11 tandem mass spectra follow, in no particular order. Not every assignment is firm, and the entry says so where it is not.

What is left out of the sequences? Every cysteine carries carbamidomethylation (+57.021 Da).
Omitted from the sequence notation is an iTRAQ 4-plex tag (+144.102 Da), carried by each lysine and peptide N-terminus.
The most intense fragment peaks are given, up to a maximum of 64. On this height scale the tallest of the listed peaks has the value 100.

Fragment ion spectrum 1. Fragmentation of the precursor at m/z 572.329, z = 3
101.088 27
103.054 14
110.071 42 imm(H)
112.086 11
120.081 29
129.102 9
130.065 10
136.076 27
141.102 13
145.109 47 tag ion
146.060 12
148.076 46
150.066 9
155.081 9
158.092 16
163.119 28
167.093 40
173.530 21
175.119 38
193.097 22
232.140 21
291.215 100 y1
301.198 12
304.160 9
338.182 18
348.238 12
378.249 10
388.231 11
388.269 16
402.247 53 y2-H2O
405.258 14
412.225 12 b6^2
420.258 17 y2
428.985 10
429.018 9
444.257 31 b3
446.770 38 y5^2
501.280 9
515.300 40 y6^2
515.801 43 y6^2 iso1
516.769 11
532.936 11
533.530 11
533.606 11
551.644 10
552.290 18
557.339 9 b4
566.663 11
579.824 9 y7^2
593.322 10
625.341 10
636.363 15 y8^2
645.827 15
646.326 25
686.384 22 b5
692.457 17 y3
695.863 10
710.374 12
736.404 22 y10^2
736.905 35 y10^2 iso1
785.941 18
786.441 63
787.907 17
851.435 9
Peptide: VAEIEHAEKEK
Est. probability: 99%

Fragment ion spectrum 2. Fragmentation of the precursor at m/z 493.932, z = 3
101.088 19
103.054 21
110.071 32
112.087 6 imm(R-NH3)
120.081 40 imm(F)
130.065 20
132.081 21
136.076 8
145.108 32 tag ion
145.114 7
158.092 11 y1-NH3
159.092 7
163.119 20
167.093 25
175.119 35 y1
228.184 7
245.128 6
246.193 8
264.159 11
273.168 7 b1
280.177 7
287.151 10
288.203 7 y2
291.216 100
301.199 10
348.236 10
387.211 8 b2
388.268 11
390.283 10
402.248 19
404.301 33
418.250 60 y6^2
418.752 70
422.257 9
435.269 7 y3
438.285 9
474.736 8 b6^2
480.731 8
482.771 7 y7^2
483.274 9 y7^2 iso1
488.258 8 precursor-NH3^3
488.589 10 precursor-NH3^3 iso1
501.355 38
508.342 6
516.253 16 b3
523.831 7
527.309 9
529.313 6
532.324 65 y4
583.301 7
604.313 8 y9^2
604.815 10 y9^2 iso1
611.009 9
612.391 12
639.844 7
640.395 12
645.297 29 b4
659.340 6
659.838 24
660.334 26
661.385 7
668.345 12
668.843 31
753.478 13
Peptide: QNEEFRPFIR
Est. probability: 99%

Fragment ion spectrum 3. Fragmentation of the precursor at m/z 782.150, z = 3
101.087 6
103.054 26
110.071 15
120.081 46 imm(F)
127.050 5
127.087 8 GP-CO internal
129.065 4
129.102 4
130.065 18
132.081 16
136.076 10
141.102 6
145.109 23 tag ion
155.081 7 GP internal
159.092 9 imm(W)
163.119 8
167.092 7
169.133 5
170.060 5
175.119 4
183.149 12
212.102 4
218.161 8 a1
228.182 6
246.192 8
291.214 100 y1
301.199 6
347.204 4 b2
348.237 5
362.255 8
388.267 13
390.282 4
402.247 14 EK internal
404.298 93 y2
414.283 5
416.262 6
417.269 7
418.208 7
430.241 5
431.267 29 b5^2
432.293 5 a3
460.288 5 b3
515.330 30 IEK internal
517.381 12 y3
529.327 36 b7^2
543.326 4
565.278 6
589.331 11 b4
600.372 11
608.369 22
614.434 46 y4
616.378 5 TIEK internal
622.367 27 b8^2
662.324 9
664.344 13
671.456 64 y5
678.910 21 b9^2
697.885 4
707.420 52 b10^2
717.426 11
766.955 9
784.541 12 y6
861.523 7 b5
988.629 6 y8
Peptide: TTIEKPVWLGFLGPIIK
Est. probability: 99%

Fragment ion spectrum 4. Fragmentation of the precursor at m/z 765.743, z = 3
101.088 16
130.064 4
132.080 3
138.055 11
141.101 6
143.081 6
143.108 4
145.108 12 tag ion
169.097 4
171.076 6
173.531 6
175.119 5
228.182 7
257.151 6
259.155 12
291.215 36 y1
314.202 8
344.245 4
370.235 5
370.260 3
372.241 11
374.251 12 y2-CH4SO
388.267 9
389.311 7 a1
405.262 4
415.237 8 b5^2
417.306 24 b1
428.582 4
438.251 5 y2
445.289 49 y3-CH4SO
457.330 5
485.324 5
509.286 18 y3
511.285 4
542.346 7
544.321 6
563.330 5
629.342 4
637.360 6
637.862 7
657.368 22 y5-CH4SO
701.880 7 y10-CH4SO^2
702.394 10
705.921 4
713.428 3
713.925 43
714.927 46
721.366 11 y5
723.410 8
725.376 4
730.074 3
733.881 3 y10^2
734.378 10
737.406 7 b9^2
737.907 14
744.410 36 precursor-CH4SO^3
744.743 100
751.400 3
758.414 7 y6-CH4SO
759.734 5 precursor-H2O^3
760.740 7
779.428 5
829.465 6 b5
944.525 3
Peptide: KPAEDEWGKTPDAM[+15.9949]K
Est. probability: 99%

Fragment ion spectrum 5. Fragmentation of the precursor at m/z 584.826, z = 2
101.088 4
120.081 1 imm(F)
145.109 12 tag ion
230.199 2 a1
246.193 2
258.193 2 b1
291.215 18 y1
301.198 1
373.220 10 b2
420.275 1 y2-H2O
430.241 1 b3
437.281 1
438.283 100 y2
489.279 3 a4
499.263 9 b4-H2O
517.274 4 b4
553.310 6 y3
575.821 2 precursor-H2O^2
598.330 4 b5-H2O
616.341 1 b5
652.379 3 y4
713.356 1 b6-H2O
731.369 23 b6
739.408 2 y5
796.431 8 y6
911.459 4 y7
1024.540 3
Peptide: LDGSVDFK
Est. probability: 99%

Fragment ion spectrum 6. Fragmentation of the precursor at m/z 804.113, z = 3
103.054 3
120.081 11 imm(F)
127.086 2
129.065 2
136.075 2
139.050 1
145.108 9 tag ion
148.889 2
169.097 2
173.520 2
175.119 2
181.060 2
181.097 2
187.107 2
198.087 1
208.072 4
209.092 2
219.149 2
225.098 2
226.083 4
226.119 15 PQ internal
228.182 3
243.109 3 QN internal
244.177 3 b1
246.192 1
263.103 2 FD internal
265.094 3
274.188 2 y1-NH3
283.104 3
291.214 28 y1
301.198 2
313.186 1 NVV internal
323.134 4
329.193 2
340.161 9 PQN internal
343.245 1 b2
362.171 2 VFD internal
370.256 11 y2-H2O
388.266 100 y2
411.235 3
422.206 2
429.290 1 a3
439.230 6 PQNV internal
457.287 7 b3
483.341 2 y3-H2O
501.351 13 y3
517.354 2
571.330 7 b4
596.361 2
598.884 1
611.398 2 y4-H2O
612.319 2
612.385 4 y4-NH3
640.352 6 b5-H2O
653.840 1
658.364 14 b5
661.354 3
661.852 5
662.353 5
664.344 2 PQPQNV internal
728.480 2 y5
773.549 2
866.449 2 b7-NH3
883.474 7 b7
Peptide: VVNNSPQPQNVVFDVQIPK
Est. probability: 99%

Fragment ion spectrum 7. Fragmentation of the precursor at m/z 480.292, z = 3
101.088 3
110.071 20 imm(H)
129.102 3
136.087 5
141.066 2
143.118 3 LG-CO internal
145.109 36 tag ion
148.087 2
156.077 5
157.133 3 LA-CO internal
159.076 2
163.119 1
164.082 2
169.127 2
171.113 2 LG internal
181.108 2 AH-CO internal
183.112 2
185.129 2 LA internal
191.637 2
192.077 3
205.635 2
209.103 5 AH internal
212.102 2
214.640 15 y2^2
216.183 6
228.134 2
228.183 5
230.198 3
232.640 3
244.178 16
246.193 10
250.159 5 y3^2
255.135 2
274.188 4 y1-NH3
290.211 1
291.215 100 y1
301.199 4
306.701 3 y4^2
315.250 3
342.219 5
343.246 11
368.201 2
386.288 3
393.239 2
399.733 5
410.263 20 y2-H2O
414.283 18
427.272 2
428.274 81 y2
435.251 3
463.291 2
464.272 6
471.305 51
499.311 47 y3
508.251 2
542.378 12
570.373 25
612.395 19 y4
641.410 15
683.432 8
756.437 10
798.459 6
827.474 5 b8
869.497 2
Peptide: ALGSLPSGLAHK
Est. probability: 90%

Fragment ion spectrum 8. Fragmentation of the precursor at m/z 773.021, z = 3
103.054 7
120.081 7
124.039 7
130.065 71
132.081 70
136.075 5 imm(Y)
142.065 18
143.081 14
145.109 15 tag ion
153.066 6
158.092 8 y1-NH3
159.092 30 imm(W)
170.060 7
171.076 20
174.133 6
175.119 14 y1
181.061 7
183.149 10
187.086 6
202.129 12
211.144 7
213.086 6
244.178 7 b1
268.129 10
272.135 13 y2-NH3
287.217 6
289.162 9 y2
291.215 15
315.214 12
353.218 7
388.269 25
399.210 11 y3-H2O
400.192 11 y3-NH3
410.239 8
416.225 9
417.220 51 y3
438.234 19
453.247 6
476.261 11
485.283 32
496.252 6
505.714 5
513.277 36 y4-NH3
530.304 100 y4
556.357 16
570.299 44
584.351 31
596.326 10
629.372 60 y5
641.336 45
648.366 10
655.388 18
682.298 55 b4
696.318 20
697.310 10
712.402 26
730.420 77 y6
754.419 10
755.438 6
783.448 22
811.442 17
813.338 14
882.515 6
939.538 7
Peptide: VYCDM[+15.9949]NTENGGWTVIQNR
Est. probability: 75%
Alternatives: VYCDMNTENGGW[+15.9949]TVIQNR (confidence 10%)

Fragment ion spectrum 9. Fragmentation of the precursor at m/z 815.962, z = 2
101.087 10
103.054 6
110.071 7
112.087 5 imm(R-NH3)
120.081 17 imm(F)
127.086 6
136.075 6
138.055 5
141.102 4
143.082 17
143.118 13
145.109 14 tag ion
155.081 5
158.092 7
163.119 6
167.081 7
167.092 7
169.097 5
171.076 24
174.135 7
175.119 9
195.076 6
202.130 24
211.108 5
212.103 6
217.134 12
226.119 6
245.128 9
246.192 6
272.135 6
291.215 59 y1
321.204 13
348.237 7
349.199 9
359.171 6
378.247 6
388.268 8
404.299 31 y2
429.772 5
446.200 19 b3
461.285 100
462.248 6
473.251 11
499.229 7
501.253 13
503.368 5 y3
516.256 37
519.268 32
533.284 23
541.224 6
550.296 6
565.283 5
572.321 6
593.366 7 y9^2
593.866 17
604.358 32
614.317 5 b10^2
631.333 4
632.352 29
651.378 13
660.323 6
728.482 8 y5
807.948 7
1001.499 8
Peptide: ADDGRPFPQVIK
Est. probability: 90%

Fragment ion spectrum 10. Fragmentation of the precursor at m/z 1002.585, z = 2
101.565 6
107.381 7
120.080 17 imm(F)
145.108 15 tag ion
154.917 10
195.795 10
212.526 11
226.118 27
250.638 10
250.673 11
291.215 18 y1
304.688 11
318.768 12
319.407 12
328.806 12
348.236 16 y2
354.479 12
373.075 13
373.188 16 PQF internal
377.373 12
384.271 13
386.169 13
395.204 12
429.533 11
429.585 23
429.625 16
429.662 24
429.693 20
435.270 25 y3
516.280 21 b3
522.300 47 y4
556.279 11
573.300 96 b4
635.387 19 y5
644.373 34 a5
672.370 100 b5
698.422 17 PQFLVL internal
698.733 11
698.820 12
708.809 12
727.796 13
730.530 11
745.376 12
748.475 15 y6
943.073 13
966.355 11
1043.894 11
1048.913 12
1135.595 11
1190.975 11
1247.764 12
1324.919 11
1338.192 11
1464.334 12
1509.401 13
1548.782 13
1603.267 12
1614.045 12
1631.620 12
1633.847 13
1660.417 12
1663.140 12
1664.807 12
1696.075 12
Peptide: IEEGVPQFLVLISSGK
Est. probability: 99%

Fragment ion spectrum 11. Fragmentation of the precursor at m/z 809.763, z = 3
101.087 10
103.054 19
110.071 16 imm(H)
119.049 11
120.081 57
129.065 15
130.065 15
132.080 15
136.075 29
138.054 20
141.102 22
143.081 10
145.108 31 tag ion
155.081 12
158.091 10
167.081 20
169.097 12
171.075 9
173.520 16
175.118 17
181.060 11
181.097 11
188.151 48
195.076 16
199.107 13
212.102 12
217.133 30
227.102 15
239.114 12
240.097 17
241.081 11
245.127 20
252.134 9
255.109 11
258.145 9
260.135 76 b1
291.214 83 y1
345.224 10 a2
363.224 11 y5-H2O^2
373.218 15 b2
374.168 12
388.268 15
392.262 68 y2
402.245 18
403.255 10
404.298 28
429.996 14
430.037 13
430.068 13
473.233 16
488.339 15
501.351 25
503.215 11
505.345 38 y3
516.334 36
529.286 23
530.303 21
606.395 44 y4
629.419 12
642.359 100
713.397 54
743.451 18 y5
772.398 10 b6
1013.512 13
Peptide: DIPTNSPELEETLTHTITK
Est. probability: 90%

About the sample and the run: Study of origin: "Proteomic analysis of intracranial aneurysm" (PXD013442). The analysed material came from Homo sapiens. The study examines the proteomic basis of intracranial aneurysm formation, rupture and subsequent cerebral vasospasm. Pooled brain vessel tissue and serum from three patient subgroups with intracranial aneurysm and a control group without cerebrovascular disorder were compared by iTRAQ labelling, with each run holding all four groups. Conditions of this sample: material: brain vessel tissue; groups in itraq mix: control and three intracranial aneurysm subgroups (pooled). Enzymatic digestion was performed using trypsin. The peptide ions were fragmented by HCD; the mass spectrometer was LTQ Orbitrap.